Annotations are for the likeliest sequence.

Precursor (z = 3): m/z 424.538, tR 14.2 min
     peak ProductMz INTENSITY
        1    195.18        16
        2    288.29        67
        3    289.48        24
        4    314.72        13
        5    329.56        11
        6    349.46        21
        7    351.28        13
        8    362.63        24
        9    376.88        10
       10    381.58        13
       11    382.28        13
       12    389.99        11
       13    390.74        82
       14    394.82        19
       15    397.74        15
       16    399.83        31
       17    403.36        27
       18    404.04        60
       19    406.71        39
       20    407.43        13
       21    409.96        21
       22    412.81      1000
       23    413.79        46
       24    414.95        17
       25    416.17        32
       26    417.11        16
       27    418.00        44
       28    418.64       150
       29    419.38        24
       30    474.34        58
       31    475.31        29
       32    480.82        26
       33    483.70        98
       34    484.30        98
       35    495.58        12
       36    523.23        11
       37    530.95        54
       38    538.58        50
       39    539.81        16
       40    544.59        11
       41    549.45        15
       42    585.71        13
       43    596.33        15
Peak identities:
ion	m/z
p-H2O^3+	418.64
b10-H2O^2+	483.70
b8-H2O^2+	390.74
y4	474.34
b8^2+	399.83
y3	403.36
b7^2+	349.46
Leading candidate: HAN[Deamidated]GSQTTADIR (medium, 70%); HANGSQ[Deamidated]TTADIR (very low, 15%)
The peaks do not settle the modification site.
Measured neutral mass: 1270.592 Da

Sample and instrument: Organism(s): Magallana gigas. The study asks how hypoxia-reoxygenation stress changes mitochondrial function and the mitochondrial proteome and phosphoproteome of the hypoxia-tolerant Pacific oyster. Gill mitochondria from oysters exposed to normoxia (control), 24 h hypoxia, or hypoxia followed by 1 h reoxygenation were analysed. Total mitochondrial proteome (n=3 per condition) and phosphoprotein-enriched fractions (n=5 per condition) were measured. Experimental condition: material: gill mitochondria; extract: phosphoprotein-enriched mitochondrial proteins. The digestion used trypsin. Fragmentation was carried out by CID. MS2 resolution: low (0.5 m/z tolerance).